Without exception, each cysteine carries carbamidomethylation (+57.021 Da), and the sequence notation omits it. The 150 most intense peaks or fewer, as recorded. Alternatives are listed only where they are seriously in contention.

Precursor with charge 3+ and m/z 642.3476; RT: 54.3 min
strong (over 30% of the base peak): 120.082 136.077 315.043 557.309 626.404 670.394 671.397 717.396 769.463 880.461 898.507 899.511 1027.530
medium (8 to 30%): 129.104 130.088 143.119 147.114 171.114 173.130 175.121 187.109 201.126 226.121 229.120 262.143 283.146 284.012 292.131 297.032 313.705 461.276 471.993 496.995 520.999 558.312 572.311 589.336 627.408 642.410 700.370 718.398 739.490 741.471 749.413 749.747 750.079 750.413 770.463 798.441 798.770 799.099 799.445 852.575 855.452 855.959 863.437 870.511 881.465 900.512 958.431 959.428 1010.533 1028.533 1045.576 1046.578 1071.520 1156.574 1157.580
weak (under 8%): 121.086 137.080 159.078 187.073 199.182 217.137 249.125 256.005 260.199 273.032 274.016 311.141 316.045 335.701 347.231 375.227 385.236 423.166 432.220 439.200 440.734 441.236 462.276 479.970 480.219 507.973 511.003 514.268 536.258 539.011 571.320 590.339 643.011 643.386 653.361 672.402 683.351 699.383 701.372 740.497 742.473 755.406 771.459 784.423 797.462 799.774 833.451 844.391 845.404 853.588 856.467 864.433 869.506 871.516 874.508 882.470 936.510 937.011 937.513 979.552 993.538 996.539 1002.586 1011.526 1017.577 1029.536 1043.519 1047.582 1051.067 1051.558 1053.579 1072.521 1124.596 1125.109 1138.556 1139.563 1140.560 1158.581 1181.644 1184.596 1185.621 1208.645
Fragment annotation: 147.114 is y1+ | 260.199 is y2+ | 347.231 is y3+ | 461.276 is y4+ | 589.336 is y5+ | 717.396 is y6+ | 880.461 is y7+ | 440.734 is y7++ | 1027.530 is y8+ | 514.268 is y8++ | 1156.574 is y9+ | 557.309 is b5+ | 670.394 is b6+ | 335.701 is b6++ | 769.463 is b7+ | 385.236 is b7++ | 898.507 is b8+ | 1045.576 is b9+ | 1208.645 is b10+ | 129.104 is y1-H2O+ | 130.088 is y1-NH3+ | 571.320 is y5-H2O+ | 572.311 is y5-NH3+ | 699.383 is y6-H2O+ | 700.370 is y6-NH3+ | 863.437 is y7-NH3+ | 432.220 is y7-NH3++ | 1138.556 is y9-H2O+ | 653.361 is b6-NH3+ | 741.471 is a7+ | 870.511 is a8+ | 1017.577 is a9+ | 143.119 is GL-CO internal | 171.114 is GL internal | 173.130 is SL-CO internal | 201.126 is SL internal | 229.120 is VE internal | 283.146 is FY-CO internal | 292.131 is YQ internal | 311.141 is FY internal | 439.200 is FYQ internal | 120.082 is imm(F) | 136.077 is imm(Y) | 121.086 is imm(F) iso1 | 137.080 is imm(Y) iso1 | 441.236 is y7++ iso1 | 462.276 is y4+ iso1 | 558.312 is b5+ iso1 | 590.339 is y5+ iso1 | 671.397 is b6+ iso1 | 672.402 is b6+ iso2 | 701.372 is y6-NH3+ iso1 | 718.398 is y6+ iso1 | 742.473 is a7+ iso1 | 770.463 is b7+ iso1 | 864.433 is y7-NH3+ iso1 | 871.516 is a8+ iso1 | 881.465 is y7+ iso1 | 882.470 is y7+ iso2 | 899.511 is b8+ iso1 | 900.512 is b8+ iso2 | 1028.533 is y8+ iso1 | 1029.536 is y8+ iso2 | 1046.578 is b9+ iso1 | 1047.582 is b9+ iso2 | 1139.563 is y9-H2O+ iso1 | 1140.560 is y9-H2O+ iso2 | 1157.580 is y9+ iso1 | 1158.581 is y9+ iso2
Peptide candidates:
1. RGLTELVEFYQQNSLK (0.99)
Modified residues: none; Share of listed intensity explained: 60%; Bonds covered: 11 of 15; Species: Homo sapiens; Measured neutral mass: 1924.021 Da; Residues the ladder does not order: R1-E5

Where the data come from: The analysed material came from Homo sapiens. The spectra were recorded with HCD fragmentation.